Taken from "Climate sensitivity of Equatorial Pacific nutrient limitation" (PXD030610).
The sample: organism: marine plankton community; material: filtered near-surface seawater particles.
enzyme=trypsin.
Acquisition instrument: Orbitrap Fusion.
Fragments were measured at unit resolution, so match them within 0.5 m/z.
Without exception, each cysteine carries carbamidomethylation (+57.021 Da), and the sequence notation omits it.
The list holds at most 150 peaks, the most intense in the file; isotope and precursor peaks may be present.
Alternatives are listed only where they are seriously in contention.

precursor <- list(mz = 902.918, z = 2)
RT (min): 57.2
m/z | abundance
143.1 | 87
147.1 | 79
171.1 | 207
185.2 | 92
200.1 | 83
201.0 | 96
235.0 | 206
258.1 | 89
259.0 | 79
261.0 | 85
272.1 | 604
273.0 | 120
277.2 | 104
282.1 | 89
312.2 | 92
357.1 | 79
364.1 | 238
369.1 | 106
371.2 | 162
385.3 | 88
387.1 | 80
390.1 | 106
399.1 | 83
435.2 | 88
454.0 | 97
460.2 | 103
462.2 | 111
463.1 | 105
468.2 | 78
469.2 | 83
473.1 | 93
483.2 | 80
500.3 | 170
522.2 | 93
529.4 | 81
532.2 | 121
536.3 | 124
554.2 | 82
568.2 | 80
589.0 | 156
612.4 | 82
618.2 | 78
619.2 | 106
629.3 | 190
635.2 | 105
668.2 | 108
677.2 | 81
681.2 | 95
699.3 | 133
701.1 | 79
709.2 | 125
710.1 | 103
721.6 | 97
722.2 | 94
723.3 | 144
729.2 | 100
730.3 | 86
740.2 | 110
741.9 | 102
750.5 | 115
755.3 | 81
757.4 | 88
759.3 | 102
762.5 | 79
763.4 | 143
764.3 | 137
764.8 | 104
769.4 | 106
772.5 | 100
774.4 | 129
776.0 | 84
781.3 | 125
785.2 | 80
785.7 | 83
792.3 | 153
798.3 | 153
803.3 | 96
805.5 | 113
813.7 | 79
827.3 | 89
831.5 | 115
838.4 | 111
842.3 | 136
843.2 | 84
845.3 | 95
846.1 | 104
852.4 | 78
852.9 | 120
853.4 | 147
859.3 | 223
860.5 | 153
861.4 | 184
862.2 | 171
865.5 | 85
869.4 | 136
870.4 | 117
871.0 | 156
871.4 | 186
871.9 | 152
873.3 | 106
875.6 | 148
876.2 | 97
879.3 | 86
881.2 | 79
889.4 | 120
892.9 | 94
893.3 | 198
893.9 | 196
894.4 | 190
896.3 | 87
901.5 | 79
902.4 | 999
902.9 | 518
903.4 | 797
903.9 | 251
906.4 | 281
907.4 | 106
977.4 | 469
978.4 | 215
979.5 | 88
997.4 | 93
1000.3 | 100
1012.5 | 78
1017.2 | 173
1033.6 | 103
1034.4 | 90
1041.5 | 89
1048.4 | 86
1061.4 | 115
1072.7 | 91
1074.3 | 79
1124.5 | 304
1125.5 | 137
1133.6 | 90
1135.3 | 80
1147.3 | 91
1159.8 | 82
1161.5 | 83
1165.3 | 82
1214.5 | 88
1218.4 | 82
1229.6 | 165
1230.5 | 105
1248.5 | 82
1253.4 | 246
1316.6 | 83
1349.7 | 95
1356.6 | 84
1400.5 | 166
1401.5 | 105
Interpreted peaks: 143.1 is a2; 171.1 is b2; 272.1 is y2; 371.2 is y3; 387.1 is b4-H2O; 483.2 is y4-NH3; 500.3 is y4; 629.3 is y5; 681.2 is b6; 774.4 is y6-H2O; 792.3 is y6; 893.9 is p-H2O++; 906.4 is y7; 907.4 is y7 isotope; 977.4 is y8; 978.4 is y8 isotope; 1124.5 is y9; 1125.5 is y9 isotope; 1253.4 is y10; 1400.5 is y11; 1401.5 is y11 isotope
Top hit: GIFSM[Oxidation]EFANYEEVPR
Confidence: confident, 99%
Mods: oxidation on M5 | Formula: C81H117N19O26S | Explained intensity: 21% | Bond coverage: 11 of 14 | Stretches of unproven order: G1-I2, F3-S4, P14-R15